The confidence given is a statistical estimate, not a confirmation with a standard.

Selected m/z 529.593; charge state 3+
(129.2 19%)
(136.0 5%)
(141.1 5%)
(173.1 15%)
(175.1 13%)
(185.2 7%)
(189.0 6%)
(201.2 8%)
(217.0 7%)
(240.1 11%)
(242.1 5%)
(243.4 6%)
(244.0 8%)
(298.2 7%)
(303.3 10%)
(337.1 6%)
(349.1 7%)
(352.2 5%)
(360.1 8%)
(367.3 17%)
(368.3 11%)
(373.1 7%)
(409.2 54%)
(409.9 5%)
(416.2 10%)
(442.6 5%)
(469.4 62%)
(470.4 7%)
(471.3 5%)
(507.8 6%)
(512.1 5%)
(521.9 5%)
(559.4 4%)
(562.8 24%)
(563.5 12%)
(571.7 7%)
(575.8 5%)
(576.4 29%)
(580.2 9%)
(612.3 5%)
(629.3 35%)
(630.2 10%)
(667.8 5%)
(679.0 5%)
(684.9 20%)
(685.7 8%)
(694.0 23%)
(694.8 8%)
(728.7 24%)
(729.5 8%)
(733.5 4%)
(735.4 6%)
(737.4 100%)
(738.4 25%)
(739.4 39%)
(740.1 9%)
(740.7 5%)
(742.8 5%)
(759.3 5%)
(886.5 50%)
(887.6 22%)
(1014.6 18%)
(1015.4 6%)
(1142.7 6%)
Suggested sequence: ISEDQKFYC(cam)LQR
Probability: 0.99
Theoretical neutral mass: 1585.7559 Da
Peak assignments: y11^2 (737.4), y6 (886.5), y5 (739.4), y9^2 (629.3), y4 (576.4), y10^2 (694.0), y6 isotope (887.6), y10-H2O^2 (684.9), y7 (1014.6), a2 (173.1), y1 (175.1), y3 (416.2), y2 (303.3), b2 (201.2), y7^2 (507.8), y8 (1142.7), Imm-Y (136.0), y4-NH3 (559.4)

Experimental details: Derived from Methylorubrum extorquens PA1. The sample: strain: PA1; material: bacterial cells. Digest: trypsin. Fragmentation was carried out by HCD, with Orbitrap Fusion as the instrument. Fragments were measured at unit resolution, so match them within 0.5 m/z.